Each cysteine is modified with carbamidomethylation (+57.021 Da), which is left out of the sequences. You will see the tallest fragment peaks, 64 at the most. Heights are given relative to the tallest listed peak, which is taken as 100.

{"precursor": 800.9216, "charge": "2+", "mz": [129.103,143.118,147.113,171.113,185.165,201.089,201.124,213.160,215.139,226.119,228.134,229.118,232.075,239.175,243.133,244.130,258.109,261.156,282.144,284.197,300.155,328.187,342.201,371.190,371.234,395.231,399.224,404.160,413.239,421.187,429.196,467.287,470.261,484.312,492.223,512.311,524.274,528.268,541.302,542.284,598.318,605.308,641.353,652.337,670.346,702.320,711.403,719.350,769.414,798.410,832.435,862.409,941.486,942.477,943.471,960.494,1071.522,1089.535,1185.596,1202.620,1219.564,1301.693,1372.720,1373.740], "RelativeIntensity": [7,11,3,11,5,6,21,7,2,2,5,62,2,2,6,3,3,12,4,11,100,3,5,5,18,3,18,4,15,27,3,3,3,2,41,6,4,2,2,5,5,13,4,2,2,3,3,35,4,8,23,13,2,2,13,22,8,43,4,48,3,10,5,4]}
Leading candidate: VEAVLEQINIACNK (very strong, 99%)
PTMs: only the fixed ones
Monoisotopic mass: 1599.8290 Da
Mass error: -0.2 ppm
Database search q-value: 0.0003
Protein match: Serine hydroxymethyltransferase (BJF96_g4155, A0A2J8F664)
Position in protein: 368-381
Organism: Verticillium dahliae
Observed mass: 1599.829 Da
Residues whose order the peaks leave open: V1-E2
Identified fragments:
147.11 y1
261.16 y2
421.19 y3
492.22 y4
605.31 y5
719.35 y6
832.44 y7
960.49 y8
1089.54 y9
1202.62 y10
1301.69 y11
1372.72 y12
229.12 b2
300.16 b3
399.22 b4
512.31 b5
641.35 b6
769.41 b7
129.10 y1-H2O
244.13 y2-NH3
404.16 y3-NH3
702.32 y6-NH3
943.47 y8-NH3
1071.52 y9-H2O
1185.60 y10-NH3
282.14 b3-H2O
201.12 a2
484.31 a5
143.12 int AV-CO
171.11 int AV
185.17 int VL-CO
201.09 int EA
213.16 int VL
215.14 int LE-CO
228.13 int IN
232.08 int AC
243.13 int LE
258.11 int EQ
284.20 int AVL
342.20 int VLE
371.19 int LEQ
413.24 int EAVL
470.26 int VLEQ

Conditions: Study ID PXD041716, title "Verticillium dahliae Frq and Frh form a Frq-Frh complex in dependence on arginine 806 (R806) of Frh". The sample originates from Verticillium dahliae JR2. Conditions of this sample: strain: JR2; material: mycelium; medium: simulated xylem medium; time: 2 days; extract: GFP pull-down eluate. Digested with trypsin. Instrument of acquisition: Q Exactive HF. Fragment m/z values are singly charged equivalents where a charge could be assigned, and as recorded otherwise.